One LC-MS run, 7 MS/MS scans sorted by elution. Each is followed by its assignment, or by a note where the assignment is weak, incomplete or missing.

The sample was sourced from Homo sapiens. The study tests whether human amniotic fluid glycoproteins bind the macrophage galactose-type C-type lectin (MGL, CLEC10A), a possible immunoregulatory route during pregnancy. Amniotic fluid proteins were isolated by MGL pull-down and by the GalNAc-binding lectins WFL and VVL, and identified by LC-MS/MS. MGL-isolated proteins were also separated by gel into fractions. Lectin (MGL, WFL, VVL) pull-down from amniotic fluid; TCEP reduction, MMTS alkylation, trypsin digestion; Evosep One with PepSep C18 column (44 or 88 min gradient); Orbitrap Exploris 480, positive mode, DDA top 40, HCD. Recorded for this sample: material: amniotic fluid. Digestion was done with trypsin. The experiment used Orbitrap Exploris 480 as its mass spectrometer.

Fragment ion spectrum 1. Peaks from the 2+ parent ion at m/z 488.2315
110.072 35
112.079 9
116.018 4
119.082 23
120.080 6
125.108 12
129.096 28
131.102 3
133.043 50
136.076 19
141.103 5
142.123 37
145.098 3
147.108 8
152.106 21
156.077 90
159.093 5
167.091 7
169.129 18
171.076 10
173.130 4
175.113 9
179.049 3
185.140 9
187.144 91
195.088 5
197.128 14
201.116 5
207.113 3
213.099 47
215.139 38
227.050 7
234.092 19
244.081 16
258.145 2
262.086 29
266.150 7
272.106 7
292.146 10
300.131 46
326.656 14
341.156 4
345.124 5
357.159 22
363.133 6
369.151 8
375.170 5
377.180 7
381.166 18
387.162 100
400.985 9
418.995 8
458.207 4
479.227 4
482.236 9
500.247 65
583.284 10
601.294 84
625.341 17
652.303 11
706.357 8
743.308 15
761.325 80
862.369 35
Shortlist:
* LTC[Carbamidomethyl]TLSSGH (very strong, 99%)
Backbone bonds with an ion: 8 of 8
Specificity: one end was not made by the enzyme
Order not shown by the fragments: none
Marked peaks: 387.162 y4+, 187.144 a2+, 156.077 y1+, 601.294 y6+, 761.325 y7+, 500.247 y5+, 133.043 immonium C(cam), 213.099 y2+, 300.131 y3+, 215.139 b2+, 110.072 immonium H, 862.369 y8+, 262.086 internal TC[Carbamidomethyl], 357.159 b3-H2O+, 234.092 internal TC[Carbamidomethyl]-CO, 381.166 y7++, 743.308 y7-H2O+, 197.128 b2-H2O+, 292.146 y6-H2O++, 583.284 y6-H2O+, 482.236 y5-H2O+, 369.151 y4-H2O+, 363.133 internal TC[Carbamidomethyl]T, 195.088 y2-H2O+, 375.170 b3+, 345.124 internal TC[Carbamidomethyl]T-H2O, 458.207 b4-H2O+, 479.227 p-H2O++

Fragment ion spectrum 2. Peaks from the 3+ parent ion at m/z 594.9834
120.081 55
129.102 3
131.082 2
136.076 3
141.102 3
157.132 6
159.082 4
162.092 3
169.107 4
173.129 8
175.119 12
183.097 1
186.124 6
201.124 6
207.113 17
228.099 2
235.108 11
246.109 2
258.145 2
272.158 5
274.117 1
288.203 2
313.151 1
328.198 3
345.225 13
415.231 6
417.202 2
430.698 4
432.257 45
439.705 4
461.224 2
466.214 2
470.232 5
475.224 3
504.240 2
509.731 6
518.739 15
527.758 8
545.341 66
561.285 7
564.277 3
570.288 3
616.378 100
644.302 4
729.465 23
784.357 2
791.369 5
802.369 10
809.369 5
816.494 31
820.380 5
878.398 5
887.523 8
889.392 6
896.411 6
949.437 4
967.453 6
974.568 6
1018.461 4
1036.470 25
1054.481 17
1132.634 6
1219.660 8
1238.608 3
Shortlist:
* FSGSK[Carbamidomethyl]SGTSASLAISGLR (moderate, 70%)
* [Carbamidomethyl]-FSGSKSGTSASLAISGLR (very weak, 5%)
Same sequence; the site is what is uncertain.
Marked peaks (top candidate): 616.378 y6+, 545.341 y5+, 120.081 immonium F, 432.257 y4+, 816.494 y8+, 1036.470 b11-H2O+, 729.465 y7+, 1054.481 b11+, 207.113 a2+, 518.739 b11-H2O++, 345.225 y3+, 175.119 y1+, 235.108 b2+, 887.523 y9+, 1219.660 y13+, 173.129 internal SL-CO, 1132.634 y12+, 974.568 y10+, 896.411 b9+, 415.231 y4-NH3+, 201.124 internal SL, 967.453 b10+, 878.398 b9-H2O+, 791.369 b8-H2O+, 439.705 b9-H2O++, 949.437 b10-H2O+, 475.224 b10-H2O++, 1238.608 b13+, 328.198 y3-NH3+, 564.277 b5+, 228.099 internal SGT-H2O, 246.109 internal SGT, 258.145 internal ISG, 288.203 y2+, 274.117 b3-H2O+

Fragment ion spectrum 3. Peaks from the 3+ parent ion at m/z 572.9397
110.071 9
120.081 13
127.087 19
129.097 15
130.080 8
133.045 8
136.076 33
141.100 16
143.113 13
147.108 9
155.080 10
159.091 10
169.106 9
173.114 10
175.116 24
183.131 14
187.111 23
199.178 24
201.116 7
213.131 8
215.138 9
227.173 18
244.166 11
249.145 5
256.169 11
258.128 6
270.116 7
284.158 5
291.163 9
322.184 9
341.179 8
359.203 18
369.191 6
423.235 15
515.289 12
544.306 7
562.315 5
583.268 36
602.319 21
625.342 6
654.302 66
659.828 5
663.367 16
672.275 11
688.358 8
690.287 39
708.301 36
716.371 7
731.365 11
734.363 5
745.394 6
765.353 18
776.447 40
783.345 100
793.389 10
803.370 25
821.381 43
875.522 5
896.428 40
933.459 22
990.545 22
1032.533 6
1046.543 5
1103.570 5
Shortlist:
* [Carbamidomethyl]-KC[Carbamidomethyl]STSSLLEAC[Carbamidomethyl]TFR (weak, 40%)
* K[Carbamidomethyl]C[Carbamidomethyl]STSSLLEAC[Carbamidomethyl]TFR (very weak, 30%)
Same sequence; the site is what is uncertain.
Marked peaks (top candidate): 783.345 y6+, 654.302 y5+, 821.381 b7+, 896.428 y7+, 690.287 b6-H2O+, 583.268 y4+, 708.301 b6+, 803.370 b7-H2O+, 227.173 internal LL, 423.235 y3+, 120.081 immonium F, 793.389 a7+, 322.184 y2+

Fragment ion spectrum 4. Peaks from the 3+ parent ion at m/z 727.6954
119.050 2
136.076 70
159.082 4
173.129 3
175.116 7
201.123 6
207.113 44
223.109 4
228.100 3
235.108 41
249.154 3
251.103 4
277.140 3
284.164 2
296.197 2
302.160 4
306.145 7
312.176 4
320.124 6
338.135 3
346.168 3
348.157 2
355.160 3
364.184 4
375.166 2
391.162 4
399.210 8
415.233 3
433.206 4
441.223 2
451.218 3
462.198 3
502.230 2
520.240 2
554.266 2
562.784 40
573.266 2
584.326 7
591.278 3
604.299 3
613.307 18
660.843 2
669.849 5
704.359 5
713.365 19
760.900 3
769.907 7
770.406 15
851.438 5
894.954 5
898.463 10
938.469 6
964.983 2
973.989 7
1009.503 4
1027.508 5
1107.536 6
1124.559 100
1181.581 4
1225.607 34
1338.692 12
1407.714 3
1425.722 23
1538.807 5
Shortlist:
* YAASSYLSLTPEQWK[Carbamidomethyl]SHR (strong, 90%)
Backbone bonds with an ion: 17 of 17
Order not shown by the fragments: none
Marked peaks: 1124.559 y8+, 136.076 immonium Y, 207.113 a2+, 235.108 b2+, 562.784 y8++, 1225.607 y9+, 1425.722 y11+, 713.365 y11++, 613.307 y9++, 770.406 y5+, 1338.692 y10+, 898.463 y6+, 399.210 y3+, 584.326 y4+, 769.907 y12++, 306.145 b3+, 973.989 y16++, 175.116 y1+, 938.469 y15++, 320.124 internal SSY-H2O, 201.123 internal LS, 1107.536 y8-NH3+, 851.438 y13++, 704.359 y11-H2O++, 1538.807 y12+, 1027.508 y7+, 894.954 y14++, 669.849 y10++, 251.103 internal SY, 223.109 internal SY-CO, 364.184 internal SYL, 1009.503 y17++, 312.176 y2+, 173.129 internal LS-CO, 451.218 internal SSYL, 338.135 internal SSY, 604.299 y9-H2O++, 760.900 y12-H2O++, 355.160 internal PEQ, 462.198 b5-H2O+, 1407.714 y11-H2O+, 554.266 y8-NH3++, 964.983 y16-H2O++, 660.843 y10-H2O++, 375.166 b4-H2O+, 441.223 y6-NH3++

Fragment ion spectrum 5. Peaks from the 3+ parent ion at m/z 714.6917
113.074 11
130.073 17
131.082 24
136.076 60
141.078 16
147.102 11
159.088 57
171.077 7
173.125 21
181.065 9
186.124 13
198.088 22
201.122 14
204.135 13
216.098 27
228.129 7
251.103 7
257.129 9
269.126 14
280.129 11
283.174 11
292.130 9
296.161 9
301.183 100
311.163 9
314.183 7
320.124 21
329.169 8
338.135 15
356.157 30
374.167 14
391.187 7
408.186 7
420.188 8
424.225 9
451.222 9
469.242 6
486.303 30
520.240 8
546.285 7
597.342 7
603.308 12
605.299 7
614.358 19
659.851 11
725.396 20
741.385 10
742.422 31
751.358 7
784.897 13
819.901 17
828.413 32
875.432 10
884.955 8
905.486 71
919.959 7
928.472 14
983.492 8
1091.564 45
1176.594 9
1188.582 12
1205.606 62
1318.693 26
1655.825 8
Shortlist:
* ASQSISSYLNWYQQK[Carbamidomethyl]PGK (moderate, 75%)
Marked peaks: 905.486 y7+, 1205.606 y9+, 136.076 immonium Y, 1091.564 y8+, 828.413 y13++, 742.422 y6+, 486.303 y4+, 356.157 b4-H2O+, 216.098 internal SQ, 1318.693 y10+, 131.082 a2+, 198.088 internal SQ-H2O, 320.124 internal SSY-H2O, 725.396 y6-NH3+, 614.358 y5+, 819.901 y13-NH3++, 338.135 internal SSY, 269.126 b3-H2O+, 374.167 b4+, 928.472 y15++, 201.122 internal SI, 186.124 y2-H2O+, 204.135 y2+, 784.897 y12++, 1188.582 y9-NH3+, 603.308 y9++, 659.851 y10++, 283.174 y3-H2O+, 741.385 y11++, 292.130 internal YQ, 451.222 internal ISSY, 884.955 y14++, 1655.825 y13+, 983.492 y16-H2O++, 420.188 internal YQQ, 597.342 y5-NH3+, 919.959 y15-NH3++, 546.285 y8++, 314.183 internal QK[Carbamidomethyl], 251.103 internal SY, 469.242 b5-H2O+

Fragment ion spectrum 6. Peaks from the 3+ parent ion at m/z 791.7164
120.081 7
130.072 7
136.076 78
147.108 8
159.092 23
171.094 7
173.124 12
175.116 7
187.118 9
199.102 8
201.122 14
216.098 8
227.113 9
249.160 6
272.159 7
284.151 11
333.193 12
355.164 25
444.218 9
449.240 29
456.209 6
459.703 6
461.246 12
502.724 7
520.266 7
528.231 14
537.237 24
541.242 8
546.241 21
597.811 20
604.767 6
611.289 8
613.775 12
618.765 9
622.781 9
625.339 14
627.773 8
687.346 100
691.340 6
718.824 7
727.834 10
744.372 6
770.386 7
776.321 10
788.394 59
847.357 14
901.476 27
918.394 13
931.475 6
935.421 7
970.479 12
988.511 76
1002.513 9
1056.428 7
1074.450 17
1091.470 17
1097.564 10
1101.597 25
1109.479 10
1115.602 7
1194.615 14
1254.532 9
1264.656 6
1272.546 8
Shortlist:
* QSNNK[Carboxymethyl]YAASSYLSLTPEQWK (moderate, 70%)
Marked peaks: 687.346 y5+, 136.076 immonium Y, 988.511 y8+, 788.394 y6+, 901.476 y7+, 1101.597 y9+, 159.092 immonium W, 546.241 b10-H2O++, 1091.470 b10-H2O+, 847.357 b7-NH3+, 201.122 internal LS, 918.394 b8-NH3+, 333.193 y2+, 461.246 y3+, 727.834 b13-H2O++, 776.321 b6-NH3+, 1109.479 b10+, 444.218 y3-NH3+, 1254.532 b11-H2O+, 627.773 b11-H2O++, 1272.546 b11+, 541.242 internal PEQW, 216.098 b2+, 502.724 b9-H2O++, 770.386 y6-H2O+, 935.421 b8+, 1264.656 y10+, 456.209 internal TPEQ, 459.703 b8-NH3++

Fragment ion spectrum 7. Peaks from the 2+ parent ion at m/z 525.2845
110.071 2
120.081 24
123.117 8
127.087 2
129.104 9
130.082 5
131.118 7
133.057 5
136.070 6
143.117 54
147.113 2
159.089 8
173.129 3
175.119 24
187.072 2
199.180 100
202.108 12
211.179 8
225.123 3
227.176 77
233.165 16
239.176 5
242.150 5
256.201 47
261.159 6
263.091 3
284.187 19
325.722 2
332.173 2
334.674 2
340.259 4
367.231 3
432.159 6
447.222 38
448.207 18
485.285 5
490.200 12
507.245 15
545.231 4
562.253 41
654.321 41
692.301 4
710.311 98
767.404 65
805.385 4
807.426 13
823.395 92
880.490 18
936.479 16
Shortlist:
* LLIYD[Carbamidomethyl]NNK (moderate, 70%)
Marked peaks: 199.180 a2+, 710.311 y5+, 823.395 y6+, 227.176 b2+, 936.479 y7+, 129.104 y1-H2O+, 261.159 y2+, 692.301 y5-H2O+, 805.385 y6-H2O+, 340.259 b3+, 147.113 y1+